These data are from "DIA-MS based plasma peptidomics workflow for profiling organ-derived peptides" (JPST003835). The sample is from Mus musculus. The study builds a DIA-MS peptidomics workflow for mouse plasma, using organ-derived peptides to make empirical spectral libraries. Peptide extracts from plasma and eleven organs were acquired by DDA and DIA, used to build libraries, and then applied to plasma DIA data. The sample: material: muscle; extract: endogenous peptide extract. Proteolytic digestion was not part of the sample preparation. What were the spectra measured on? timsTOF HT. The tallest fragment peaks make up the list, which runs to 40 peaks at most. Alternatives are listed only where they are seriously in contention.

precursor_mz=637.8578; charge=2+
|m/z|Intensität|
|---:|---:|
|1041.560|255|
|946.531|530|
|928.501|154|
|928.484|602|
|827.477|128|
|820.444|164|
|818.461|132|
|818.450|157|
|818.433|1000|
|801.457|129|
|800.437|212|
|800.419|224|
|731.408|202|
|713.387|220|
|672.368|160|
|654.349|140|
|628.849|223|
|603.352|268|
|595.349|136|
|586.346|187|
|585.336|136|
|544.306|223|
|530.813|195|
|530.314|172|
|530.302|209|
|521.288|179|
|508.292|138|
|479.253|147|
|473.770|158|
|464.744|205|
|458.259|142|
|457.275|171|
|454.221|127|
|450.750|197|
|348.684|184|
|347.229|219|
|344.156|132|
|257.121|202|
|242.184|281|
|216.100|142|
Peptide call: SQLKSQGAQLKS
Estimated confidence: 0.99
PTMs: none; Intensity explained: 70%; Cleavages seen: 9 of 11; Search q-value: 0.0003; Precursor neutral mass: 1273.701 Da
Fragment ions:
* 347.23 = y3
* 603.35 = y6
* 731.41 = y7
* 818.43 = y8
* 946.53 = y9
* 473.77 = y9++
* 530.31 = y10++
* 216.10 = b2
* 457.28 = b4
* 544.31 = b5
* 672.37 = b6
* 800.42 = b8
* 928.48 = b9
* 464.74 = b9++
* 1041.56 = b10
* 521.29 = b10++
* 585.34 = b11++
* 458.26 = y4-NH3
* 713.39 = y7-H2O
* 654.35 = b6-H2O
* 628.85 = p-H2O++
* 242.18 = internal LK
* 344.16 = internal SQGA
* 530.81 = y10++ isotope